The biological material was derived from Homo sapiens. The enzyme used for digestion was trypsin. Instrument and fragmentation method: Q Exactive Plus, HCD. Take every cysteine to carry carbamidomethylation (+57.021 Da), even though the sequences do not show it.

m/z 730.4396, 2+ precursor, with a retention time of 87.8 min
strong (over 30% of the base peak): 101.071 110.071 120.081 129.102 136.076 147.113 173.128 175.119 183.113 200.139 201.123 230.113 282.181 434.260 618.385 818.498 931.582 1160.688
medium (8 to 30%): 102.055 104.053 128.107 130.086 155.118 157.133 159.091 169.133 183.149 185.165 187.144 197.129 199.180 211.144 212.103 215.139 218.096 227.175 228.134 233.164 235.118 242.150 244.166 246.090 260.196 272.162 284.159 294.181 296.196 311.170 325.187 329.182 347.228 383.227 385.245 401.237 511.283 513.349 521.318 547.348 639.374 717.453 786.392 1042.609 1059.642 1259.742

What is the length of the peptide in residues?
Length: 14 residues.

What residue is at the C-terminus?
Lysine (K).

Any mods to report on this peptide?
Negative.

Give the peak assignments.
{"147.113": "y1", "260.196": "y2", "347.228": "y3", "434.260": "y4", "547.348": "y5", "618.385": "y6", "717.453": "y7", "818.498": "y8", "931.582": "y9", "1059.642": "y10", "1160.688": "y11", "1259.742": "y12", "201.123": "b2", "401.237": "b4", "129.102": "y1-H2O", "130.086": "y1-NH3", "1042.609": "y10-NH3", "521.318": "y10-H2O++", "183.113": "b2-H2O", "282.181": "b3-H2O", "383.227": "b4-H2O", "511.283": "b5-H2O", "173.128": "a2", "187.144": "internal IT-CO", "197.129": "internal IT-H2O", "212.103": "internal TQ-H2O", "215.139": "internal IT", "230.113": "internal TQ", "242.150": "internal QI", "272.162": "internal TVA", "311.170": "internal VTQ-H2O", "329.182": "internal VTQ", "385.245": "internal ITVA", "101.071": "Q immonium"}

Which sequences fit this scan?
#1 VTVTQITVALSSLK | 0.99

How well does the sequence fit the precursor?
From the calculated m/z, 730.4401, an error of -0.8 ppm follows.

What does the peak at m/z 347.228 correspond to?
m/z 347.228 is identified as y3, representing the last 3 residues (SLK), charge 1+.

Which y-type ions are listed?
y1, y2, y3, y4, y5, y6, y7, y8, y9, y10, y11 and y12.